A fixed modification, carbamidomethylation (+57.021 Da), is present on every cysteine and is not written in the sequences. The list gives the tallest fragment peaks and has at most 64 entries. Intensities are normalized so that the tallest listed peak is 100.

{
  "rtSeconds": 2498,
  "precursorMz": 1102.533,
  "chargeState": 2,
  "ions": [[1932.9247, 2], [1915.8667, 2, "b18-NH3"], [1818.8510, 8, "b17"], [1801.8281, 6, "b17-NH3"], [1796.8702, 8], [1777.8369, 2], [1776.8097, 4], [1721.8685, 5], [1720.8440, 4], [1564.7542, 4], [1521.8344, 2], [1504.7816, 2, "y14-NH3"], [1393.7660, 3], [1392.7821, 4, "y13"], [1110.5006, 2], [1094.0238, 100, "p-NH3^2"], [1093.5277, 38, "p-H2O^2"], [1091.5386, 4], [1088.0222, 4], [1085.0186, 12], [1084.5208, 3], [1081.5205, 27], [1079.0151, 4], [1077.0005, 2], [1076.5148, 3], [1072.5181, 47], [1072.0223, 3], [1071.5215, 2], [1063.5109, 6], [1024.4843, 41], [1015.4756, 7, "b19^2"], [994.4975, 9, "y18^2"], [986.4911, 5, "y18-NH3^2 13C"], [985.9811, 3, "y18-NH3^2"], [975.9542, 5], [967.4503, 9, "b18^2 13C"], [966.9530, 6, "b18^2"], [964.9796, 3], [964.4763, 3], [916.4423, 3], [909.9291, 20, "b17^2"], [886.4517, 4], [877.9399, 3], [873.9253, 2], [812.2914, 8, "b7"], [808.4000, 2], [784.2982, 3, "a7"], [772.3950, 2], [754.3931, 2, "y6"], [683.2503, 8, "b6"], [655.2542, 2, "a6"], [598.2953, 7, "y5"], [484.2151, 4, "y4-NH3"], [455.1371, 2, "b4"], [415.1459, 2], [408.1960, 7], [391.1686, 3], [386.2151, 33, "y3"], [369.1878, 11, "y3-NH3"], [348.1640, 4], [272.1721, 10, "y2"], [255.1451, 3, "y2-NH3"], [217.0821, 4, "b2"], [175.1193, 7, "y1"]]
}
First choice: SESEVEEAAAIIAQRPDNPR and a sodium ion in place of a proton (+21.982 Da), position not fixed by the fragments (prob. 0.40)
Observed mass: 2203.051 Da

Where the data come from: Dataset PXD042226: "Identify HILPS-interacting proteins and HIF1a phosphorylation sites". The sample derives from Homo sapiens. The sample: material: in vitro kinase reaction (recombinant GST-HIF1a); treatment: kinase: PLK1 T210D (active). Protein cleavage by trypsin. The fragmentation method was HCD, and the measurements were made on Q Exactive.